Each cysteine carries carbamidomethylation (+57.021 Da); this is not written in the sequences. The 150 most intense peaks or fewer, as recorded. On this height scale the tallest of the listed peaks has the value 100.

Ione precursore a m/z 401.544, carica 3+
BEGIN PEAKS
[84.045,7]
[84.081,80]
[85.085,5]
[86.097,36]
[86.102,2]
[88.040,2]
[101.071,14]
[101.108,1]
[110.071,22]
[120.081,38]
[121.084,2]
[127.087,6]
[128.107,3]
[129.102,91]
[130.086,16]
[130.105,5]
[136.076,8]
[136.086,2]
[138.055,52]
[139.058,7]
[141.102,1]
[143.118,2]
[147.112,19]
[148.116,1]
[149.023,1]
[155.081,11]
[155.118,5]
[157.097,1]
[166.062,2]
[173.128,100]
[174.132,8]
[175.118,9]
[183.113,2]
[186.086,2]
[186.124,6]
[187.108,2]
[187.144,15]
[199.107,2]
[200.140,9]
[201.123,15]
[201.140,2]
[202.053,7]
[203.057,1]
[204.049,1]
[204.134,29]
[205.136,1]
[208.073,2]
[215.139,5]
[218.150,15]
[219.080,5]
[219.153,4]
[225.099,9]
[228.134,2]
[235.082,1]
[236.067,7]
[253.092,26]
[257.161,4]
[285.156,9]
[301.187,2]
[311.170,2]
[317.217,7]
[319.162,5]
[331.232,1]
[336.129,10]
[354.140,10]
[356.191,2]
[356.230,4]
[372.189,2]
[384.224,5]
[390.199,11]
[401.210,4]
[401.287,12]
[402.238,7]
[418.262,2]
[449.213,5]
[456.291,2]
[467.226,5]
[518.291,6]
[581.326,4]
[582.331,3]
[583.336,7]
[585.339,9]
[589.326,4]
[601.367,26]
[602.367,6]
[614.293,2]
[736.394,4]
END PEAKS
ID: DHTLFAKADGK
Reliability: 99%
Other candidates: n/a
Modified residues: none; Molecular formula: C53H83N15O17; Intensity explained: 50%; Bond coverage: 9 of 10; Protein match: Large ribosomal subunit protein bL27 (rpmA, P0A7M0); Species: Escherichia coli
Explained peaks: 129.102 y1-H2O, 84.081 immonium K-NH3, 120.081 immonium F, 86.097 immonium L/I, 204.134 y2, 253.092 b2, 110.071 immonium H, 147.112 y1, 130.086 y1-NH3, 390.199 y4, 354.140 b3, 336.129 b3-H2O, 225.099 a2, 186.124 y2-H2O, 518.291 y5, 319.162 y3, 449.213 b4-H2O, 85.085 immonium K-NH3 M+1, 467.226 b4, 130.105 y1-H2O M+1, 736.394 y7, 589.326 y6, 614.293 b5, 187.108 y2-NH3, 372.189 y4-H2O, 121.084 immonium F M+1, 88.040 a1, 101.108 immonium K, 235.082 b2-H2O, 205.136 y2 M+1, 148.116 y1 M+1

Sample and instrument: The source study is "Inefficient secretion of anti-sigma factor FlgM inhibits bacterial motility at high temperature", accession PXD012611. The biological material was derived from Escherichia coli. Experimental condition: run type: fraction series; material: cells; pool: peptides of all growth temperatures (37°C and 42°C); extract: high pH reversed-phase peptide fraction. Digestion: trypsin. Instrument = Q Exactive.